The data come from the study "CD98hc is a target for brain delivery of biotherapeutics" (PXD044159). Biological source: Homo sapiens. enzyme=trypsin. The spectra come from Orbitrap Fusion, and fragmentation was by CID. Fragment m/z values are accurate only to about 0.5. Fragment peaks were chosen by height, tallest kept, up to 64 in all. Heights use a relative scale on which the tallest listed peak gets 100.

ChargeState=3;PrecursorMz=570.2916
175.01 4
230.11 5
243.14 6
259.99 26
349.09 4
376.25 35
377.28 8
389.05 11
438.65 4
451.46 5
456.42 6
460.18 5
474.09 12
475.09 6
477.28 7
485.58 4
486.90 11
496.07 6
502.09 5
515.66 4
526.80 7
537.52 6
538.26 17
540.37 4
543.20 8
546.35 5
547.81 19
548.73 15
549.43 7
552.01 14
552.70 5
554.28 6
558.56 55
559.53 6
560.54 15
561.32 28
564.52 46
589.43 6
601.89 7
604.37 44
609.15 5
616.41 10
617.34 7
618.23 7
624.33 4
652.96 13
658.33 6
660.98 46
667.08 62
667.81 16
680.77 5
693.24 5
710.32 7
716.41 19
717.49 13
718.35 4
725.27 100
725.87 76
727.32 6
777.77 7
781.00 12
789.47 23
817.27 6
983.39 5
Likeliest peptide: MQELLM[+15.9949]AHDFTK[+229.1629]
Confidence: 0.99
Chemical formula: C72[13C]4H122N17[15N]O22S2
Share of listed intensity explained: 50%
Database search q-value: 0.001
Neutral mass: 1707.853 Da
Peak labels:
* 725.27 = y(10)(2+)
* 667.08 = b(11)(2+)
* 564.52 = precursor-H2O(3+)
* 660.98 = y(9)(2+)
* 604.37 = y(8)(2+)
* 376.25 = y(1)
* 259.99 = b(2)
* 789.47 = y(11)(2+)
* 547.81 = y(7)(2+)
* 716.41 = y(10)-H2O(2+)
* 474.09 = y(6)(2+) or a(4)
* 389.05 = b(3)
* 377.28 = y(1) 13C
* 543.20 = b(9)(2+)
* 477.28 = y(2)
* 502.09 = b(4)
* 460.18 = y(2)-NH3
* 624.33 = y(3)